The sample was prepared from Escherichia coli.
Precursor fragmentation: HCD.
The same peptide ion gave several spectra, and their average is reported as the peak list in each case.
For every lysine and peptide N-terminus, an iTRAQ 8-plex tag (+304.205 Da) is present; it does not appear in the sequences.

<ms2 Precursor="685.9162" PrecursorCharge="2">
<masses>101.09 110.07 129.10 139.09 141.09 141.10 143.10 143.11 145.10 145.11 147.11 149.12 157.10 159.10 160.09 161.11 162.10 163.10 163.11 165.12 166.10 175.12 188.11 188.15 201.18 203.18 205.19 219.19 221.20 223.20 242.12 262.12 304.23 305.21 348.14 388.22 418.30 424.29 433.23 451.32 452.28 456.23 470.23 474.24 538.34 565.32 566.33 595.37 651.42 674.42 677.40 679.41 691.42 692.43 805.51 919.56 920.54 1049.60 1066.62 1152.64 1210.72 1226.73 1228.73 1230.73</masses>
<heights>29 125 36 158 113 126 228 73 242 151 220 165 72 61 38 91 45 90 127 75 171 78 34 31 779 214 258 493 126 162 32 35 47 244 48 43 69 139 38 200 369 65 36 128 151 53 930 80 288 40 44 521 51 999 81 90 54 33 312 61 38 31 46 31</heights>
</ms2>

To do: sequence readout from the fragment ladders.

A precursor at m/z 685.9162 with charge 2+ means a neutral mass of 1369.818 Da.

y ladder from the C-terminus, baseline water + proton = 19.018:
y1 451.32: +432.30 = K(+304.21)
y3 595.37: +144.05 = possibly G + S
y4 692.43: +97.06 = P
y5 805.51: +113.08 = L/I
y6 919.56: +114.05 = N
Taking the last y ion from MH+ leaves 451.27 = F with the terminal +304.21

b series read N-terminus first; origin at a proton (1.007):
b1 452.28: +451.27 = F with the terminal +304.21
b2 566.33: +114.05 = N
b3 679.41: +113.08 = L/I

Putting the steps together: FNLP<gap 144.05>K. This is not a full sequence. L is written for L/I.

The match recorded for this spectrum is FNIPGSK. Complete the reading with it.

GS weighs 144.053, for the gap of 144.05.
Its calculated mass is 1369.818 Da, and the precursor gives 1369.818.

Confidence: almost certain, 99%
Ions assigned: internal PGS = 242.12, tag ion = 305.21, a1 = 424.29, y1 = 451.32, b1 = 452.28, b2 = 566.33, y3 = 595.37, a3 = 651.42, y4-H2O = 674.42, parent-NH3++ = 677.40, b3 = 679.41, y4 = 692.43, y5 = 805.51, y6 = 919.56, y6 isotope = 920.54